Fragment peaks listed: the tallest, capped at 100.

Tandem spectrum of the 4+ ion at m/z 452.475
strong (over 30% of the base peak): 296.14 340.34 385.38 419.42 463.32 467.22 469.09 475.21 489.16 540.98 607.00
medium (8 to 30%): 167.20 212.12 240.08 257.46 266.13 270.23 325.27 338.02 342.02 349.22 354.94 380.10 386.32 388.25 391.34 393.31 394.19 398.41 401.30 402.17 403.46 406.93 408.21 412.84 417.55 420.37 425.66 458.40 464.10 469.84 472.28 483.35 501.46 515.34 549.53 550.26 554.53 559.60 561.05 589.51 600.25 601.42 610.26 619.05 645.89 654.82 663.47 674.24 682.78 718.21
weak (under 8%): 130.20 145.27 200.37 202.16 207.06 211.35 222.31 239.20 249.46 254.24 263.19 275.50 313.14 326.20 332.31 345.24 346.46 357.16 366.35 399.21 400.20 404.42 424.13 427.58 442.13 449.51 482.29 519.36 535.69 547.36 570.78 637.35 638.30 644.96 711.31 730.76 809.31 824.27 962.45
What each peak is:
b2: 270.23
y6++: 354.94
a3: 357.16
b3: 385.38
b3 isotope: 386.32
y12+++: 475.21
b4: 482.29
y9++: 549.53
b9++: 550.26
b10++: 619.05
y11++: 663.47
b11++: 682.78
b8: 962.45
Putative IDs:
#1 RLDPNNDHHHQPAQK | 98%
Formula: C75H115N29O24
Intensity explained: 20%
Observed mass: 1805.871 Da
Residues whose order the peaks leave open: R1-L2, D7-H8, P12-K15

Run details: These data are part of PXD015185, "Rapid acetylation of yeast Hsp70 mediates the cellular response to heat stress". Organism: Saccharomyces cerevisiae. The digesting enzyme was trypsin. Fragment masses are of low resolution, good to about 0.5 m/z.